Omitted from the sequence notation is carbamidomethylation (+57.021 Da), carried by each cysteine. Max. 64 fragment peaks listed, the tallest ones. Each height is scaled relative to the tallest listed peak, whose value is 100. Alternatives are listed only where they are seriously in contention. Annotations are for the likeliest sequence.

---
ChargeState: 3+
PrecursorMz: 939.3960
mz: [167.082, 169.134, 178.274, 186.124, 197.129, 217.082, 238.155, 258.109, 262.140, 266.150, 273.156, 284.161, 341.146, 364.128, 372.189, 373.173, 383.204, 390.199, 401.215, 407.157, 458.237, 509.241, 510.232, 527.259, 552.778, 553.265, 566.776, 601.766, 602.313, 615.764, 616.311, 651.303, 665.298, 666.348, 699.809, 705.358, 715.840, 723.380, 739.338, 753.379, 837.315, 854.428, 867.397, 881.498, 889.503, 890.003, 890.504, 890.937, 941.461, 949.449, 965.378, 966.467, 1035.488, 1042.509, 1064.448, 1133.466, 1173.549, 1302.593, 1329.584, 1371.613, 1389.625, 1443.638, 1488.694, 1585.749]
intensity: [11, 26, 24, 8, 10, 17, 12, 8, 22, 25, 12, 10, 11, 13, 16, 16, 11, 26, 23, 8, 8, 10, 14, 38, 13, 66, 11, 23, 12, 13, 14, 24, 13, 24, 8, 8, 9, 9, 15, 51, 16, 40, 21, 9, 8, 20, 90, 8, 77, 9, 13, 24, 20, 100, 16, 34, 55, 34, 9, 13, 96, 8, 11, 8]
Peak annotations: y2 = 262.14, y3 = 390.20, y4 = 553.27, y5 = 666.35, y6 = 753.38, y7 = 854.43, y8 = 941.46, y9 = 1042.51, y10 = 1173.55, y11 = 1302.59, y12 = 1389.63, y13 = 1488.69, y14 = 1585.75, b3 = 273.16, b4 = 401.22, b5 = 458.24, b8 = 837.32, b9 = 965.38, b10 = 1064.45, y3-18 = 372.19, y3-17 = 373.17, y12-18 = 1371.61, b4-18 = 383.20, b6-98 = 527.26, b8-98 = 739.34, b9-98 = 867.40, b10-98 = 966.47, b11-98 = 1133.47, b12-98^2+ = 615.76, b13-98 = 1329.58, b13-98^2+ = 665.30, int PV-28 = 169.13, int GK = 186.12, int PV = 197.13, int SE = 217.08, int PVS-18 = 266.15, int PVS = 284.16, int PDQ = 341.15, int VS(+79.97)P = 364.13, int YQD = 407.16
Plausible peptides:
* SGKQGS(+79.97)PDQVS(+79.97)PVSEMTSTSLYQDK (confidence 99%)
Modifications: phosphorylation on S6 and phosphorylation on S11
Formula: C110H180N30O50P2S
Precursor error: +0.0 ppm
Order not shown by the fragments: S1-K3, S6-D8, D24-K25

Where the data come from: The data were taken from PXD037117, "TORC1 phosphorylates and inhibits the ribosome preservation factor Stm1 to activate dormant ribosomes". The study covers Saccharomyces cerevisiae and Homo sapiens. Sample conditions: extract: phosphopeptides (Fe(III)-IMAC enrichment). The spectra were recorded on Orbitrap Fusion Lumos.